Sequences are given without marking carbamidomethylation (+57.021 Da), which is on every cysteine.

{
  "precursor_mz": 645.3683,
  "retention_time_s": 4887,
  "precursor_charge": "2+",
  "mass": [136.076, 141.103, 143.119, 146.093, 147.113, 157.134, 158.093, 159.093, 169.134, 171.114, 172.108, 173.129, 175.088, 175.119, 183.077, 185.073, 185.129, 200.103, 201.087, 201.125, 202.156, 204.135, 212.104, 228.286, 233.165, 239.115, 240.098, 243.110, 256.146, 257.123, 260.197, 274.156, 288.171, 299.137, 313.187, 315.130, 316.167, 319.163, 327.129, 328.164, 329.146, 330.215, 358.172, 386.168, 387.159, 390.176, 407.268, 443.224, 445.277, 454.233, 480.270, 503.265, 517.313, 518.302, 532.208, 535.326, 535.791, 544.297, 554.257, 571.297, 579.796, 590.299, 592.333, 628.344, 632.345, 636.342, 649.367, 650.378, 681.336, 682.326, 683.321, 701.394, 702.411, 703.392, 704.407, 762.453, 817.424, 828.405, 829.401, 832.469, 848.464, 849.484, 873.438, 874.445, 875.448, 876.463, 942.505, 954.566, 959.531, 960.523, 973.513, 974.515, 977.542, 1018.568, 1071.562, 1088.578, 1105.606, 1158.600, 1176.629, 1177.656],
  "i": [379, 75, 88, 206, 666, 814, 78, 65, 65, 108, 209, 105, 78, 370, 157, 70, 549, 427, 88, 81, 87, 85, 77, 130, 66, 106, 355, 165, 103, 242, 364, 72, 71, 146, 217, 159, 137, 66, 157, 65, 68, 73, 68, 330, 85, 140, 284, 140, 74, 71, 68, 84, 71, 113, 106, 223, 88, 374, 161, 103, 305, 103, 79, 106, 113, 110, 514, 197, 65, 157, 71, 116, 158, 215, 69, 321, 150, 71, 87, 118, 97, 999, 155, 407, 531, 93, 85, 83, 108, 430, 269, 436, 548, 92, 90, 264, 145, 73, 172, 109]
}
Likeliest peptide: LAQQSLNQFLK
How sure: highly likely
Calculated monoisotopic mass: 1288.7139 Da; Share of listed intensity explained: 42%; Cleavages seen: 10 of 10; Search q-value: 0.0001; Stretches of unproven order: none
Peak assignments:
147.113 y1
157.134 a2
185.129 b2
260.197 y2
313.187 b3
328.164 int. AQQ
390.176 int. NQF
407.268 y3
443.224 int. QSLN
480.270 y8-H2O^2+
503.265 int. LNQF
517.313 y4-H2O
518.302 y4-NH3
535.326 y4
544.297 y9-H2O^2+
632.345 y5-NH3
649.367 y5
762.453 y6
849.484 y7
959.531 y8-H2O
960.523 y8-NH3
977.542 y8
1088.578 y9-NH3
1105.606 y9
1176.629 y10

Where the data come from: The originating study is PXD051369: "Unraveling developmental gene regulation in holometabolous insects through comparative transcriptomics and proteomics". The material is from Bombyx mori. Recorded for this sample: material: whole animal; time: egg, freshly laid (white); stage: egg. Peptides were produced with trypsin as the protease. Measured on Orbitrap Exploris 480 (HCD).